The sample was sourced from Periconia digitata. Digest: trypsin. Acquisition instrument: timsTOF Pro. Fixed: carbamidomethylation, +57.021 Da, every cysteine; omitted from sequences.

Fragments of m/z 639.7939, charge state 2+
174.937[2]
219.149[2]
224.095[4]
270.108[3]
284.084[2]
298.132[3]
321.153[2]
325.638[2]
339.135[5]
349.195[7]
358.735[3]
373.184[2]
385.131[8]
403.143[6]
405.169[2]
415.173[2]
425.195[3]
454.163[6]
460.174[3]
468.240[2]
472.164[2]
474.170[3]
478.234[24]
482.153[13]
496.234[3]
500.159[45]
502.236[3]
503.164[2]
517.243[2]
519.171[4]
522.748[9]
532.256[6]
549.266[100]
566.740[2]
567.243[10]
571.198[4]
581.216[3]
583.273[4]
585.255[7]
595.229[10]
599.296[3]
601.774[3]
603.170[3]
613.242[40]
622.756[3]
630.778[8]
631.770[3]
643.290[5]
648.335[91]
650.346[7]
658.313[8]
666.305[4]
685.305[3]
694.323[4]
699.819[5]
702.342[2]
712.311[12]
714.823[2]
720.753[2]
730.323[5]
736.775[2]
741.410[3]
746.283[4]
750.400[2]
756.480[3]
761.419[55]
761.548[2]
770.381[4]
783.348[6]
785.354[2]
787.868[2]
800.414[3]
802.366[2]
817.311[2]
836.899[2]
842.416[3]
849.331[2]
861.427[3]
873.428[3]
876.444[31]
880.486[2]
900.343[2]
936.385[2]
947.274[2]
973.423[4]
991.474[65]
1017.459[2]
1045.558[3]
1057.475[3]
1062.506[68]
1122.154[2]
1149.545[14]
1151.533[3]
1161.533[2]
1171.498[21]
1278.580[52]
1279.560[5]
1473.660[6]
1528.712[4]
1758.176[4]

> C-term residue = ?
Lysine [K].

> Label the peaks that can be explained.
{"y3": 349.195, "y4": 478.234, "y5": 549.266, "y6": 648.335, "y7": 761.419, "y8": 876.444, "y9": 991.474, "y9²⁺": 496.234, "y10": 1062.506, "y11": 1149.545, "b4": 403.143, "b7": 730.323, "y10-H2O²⁺": 522.748, "b3-H2O": 270.108, "b4-H2O": 385.131, "b5-H2O": 500.159, "b6-H2O": 613.242, "b7-H2O": 712.311, "b8-H2O": 783.348, "precursor": 1278.580}

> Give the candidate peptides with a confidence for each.
- ESADDLVAEMAK (prob. 0.99)

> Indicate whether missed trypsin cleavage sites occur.
Count: 0.